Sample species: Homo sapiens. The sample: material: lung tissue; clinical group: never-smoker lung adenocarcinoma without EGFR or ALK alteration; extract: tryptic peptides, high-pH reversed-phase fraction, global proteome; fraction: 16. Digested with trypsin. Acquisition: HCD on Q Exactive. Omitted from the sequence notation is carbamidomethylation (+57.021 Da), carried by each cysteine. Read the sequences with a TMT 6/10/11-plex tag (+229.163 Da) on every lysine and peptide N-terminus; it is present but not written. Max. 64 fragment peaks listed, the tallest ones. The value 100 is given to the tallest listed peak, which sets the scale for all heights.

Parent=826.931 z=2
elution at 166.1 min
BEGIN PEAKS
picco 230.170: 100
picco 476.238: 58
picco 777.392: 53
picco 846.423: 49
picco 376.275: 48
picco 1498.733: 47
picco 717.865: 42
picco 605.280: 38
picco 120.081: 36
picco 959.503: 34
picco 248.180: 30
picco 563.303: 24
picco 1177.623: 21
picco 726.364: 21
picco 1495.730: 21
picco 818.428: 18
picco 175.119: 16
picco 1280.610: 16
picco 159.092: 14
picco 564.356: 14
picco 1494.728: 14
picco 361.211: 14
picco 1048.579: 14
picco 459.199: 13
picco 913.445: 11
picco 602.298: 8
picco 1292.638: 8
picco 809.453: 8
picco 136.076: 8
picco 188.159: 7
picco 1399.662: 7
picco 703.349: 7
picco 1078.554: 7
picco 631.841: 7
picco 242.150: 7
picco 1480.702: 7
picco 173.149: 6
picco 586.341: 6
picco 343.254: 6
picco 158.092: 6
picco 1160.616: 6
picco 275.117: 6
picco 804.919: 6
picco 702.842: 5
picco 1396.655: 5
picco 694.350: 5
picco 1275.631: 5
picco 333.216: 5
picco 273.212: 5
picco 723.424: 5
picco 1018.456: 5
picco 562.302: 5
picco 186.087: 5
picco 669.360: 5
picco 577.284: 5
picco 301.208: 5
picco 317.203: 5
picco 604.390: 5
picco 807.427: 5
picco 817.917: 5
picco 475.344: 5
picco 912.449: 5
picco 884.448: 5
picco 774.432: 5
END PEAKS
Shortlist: {"MDELQLFRGDTV": "very strong, 99%"}
PTMs: only the fixed ones; Elemental formula: C69[13C]4H118N17[15N]O23S; Cleavages seen: 7 of 11; Protein match: Transitional endoplasmic reticulum ATPase (VCP, P55072); Position in protein: 46-57; Organism: Homo sapiens; Neutral mass: 1651.847 Da; Stretches of unproven order: L4-Q5, F7-R8, G9-D10, T11-V12
Annotated peaks:
y(6): 694.350
y(7): 807.427
y(9): 1048.579
y(10): 1177.623
y(11): 1292.638
b(1): 361.211
b(2): 476.238
b(3): 605.280
b(5): 846.423
b(6): 959.503
b(8)++: 631.841
b(10)++: 717.865
y(11)-NH3: 1275.631
a(1): 333.216
a(3): 577.284
a(5): 818.428
p-H2O++: 817.917
imm(F): 120.081
intact tag: 230.170